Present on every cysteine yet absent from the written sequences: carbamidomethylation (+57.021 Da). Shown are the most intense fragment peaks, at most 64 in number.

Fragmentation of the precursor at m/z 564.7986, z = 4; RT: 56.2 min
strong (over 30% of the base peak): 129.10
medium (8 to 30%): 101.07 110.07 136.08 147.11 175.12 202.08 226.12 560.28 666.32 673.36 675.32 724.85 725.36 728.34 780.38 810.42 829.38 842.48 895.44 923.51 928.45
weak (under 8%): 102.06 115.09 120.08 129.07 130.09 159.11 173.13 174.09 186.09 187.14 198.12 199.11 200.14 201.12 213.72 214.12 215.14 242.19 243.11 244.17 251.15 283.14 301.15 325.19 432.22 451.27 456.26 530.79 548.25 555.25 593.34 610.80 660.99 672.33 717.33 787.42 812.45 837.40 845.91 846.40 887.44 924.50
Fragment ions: 175.12: y1 +R, 432.22: y3 +QE, 560.28: y4 +Q, 673.36: y5 +L, 810.42: y6 +H, 923.51: y7 +L, 530.79: y8^2 +H, 610.80: y9^2 +C, 675.32: y10^2 +E, 724.85: y11^2 +V, 845.91: y13^2 +NQ, 895.44: y14^2 +V, 672.33: y16^3 +PQ, 242.19: b2 +IK, 666.32: y10-H2O^2, 780.38: y12-NH3^2, 837.40: y13-NH3^2, 325.19: int PQV, 101.07: Q immonium, 102.06: E immonium, 110.07: H immonium, 725.36: y11^2 13C
Match: IKPQVNQVECHLHLQQER, 99%
Explained intensity: 36%
Backbone bonds with an ion: 13 of 17
Order not shown by the fragments: I1-K2, P3-Q4, N6-Q7, Q16-E17

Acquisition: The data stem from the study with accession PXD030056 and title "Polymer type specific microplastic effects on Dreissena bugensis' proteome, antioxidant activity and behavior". Sample species: Dreissena rostriformis bugensis. Sample details: material: digestive gland. The enzyme used for digestion was trypsin. Instrument for these spectra: Q Exactive HF-X.